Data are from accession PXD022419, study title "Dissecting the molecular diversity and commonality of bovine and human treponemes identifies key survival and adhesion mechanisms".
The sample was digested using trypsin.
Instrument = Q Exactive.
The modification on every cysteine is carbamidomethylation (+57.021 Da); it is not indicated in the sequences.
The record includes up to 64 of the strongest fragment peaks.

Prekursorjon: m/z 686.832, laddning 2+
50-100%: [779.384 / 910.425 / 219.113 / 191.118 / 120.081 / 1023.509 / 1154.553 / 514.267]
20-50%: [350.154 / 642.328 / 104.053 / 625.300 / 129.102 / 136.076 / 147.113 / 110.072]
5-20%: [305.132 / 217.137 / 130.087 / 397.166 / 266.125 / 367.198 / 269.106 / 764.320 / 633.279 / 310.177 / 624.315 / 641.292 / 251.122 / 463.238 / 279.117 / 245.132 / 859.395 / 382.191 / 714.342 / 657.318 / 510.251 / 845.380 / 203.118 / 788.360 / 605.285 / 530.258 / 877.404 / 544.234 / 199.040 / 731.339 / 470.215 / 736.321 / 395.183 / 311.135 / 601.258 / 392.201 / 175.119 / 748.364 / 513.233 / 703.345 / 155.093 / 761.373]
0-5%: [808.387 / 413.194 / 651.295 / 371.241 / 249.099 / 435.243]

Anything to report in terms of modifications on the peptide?
The answer is no.

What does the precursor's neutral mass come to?
1371.649 Da, calculated as (m/z − 1.00728) × 2.

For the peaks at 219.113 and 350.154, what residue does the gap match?
Gap 131.041: methionine (M), residue mass 131.040.

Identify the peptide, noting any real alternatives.
* AFMLMHQFGYK (prob. 0.99)

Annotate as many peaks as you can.
147.11: y1, 310.18: y2, 367.20: y3, 514.27: y4, 642.33: y5, 779.38: y6, 910.43: y7, 1023.51: y8, 1154.55: y9, 219.11: b2, 350.15: b3, 463.24: b4, 731.34: b6, 859.40: b7, 129.10: y1-H2O, 130.09: y1-NH3, 625.30: y5-NH3, 191.12: a2, 435.24: a4, 703.35: a6, 217.14: int ML-CO, 245.13: int ML, 251.12: int FM-CO, 266.13: int HQ, 269.11: int MH, 279.12: int FM, 382.19: int LMH, 392.20: int FML, 397.17: int MHQ, 413.19: int HQF, 470.22: int HQFG, 510.25: int LMHQ, 513.23: int MLMH, 544.23: int MHQF, 104.05: M immonium, 110.07: H immonium, 120.08: F immonium, 136.08: Y immonium

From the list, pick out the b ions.
b2, b3, b4, b6 and b7.

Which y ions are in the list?
y1, y2, y3, y4, y5, y6, y7, y8 and y9.

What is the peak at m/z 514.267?
m/z: 514.267 | Ion: y4 | Description: the last 4 residues (FGYK), charge 1+

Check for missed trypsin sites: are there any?
Missed sites: 0.